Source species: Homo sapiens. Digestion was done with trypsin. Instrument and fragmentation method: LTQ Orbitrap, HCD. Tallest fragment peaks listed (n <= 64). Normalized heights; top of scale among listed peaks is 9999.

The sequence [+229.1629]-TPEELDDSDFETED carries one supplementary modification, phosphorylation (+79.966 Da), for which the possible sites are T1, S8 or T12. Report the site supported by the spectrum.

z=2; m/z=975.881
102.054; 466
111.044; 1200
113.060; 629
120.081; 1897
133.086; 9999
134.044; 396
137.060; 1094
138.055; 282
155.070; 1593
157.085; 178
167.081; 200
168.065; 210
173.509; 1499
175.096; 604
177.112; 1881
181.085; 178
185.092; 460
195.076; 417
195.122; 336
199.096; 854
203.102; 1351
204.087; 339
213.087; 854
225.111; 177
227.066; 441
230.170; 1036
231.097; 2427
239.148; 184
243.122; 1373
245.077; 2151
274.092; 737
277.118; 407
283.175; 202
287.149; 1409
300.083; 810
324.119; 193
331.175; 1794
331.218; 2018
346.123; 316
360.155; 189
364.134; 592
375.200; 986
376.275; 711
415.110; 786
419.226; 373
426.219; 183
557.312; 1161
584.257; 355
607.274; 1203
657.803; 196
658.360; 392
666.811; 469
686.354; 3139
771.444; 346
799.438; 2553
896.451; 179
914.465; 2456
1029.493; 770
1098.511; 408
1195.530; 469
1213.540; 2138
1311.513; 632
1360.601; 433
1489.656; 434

The assignment to S8 agrees with y3 at 364.134 and b9 at 1311.513, while the assignment to T12 does not. ion(s): b4 at 686.354, b5 at 799.438 and b6 at 914.465 | fits: S8 | does not fit: T1. The modified residue is S8: [+229.1629]-TPEELDDS[+79.9663]DFETED.

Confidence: very strong, 99%
Fragment matches:
b4 686.35
b5 799.44
b6 914.47
y2-H2O 245.08
b9-H3PO4 1213.54
b1 331.22
imm. F 120.08
b3 557.31
tag ion 230.17
b7 1029.49
b9 1311.51
y3 364.13
imm. E 102.05
b11-H3PO4 1489.66
b10-H3PO4 1360.60
b8-H3PO4 1098.51
y1 134.04
a4 658.36
internal-PEELD 584.26
a5 771.44
y3-H2O 346.12
b6-H2O 896.45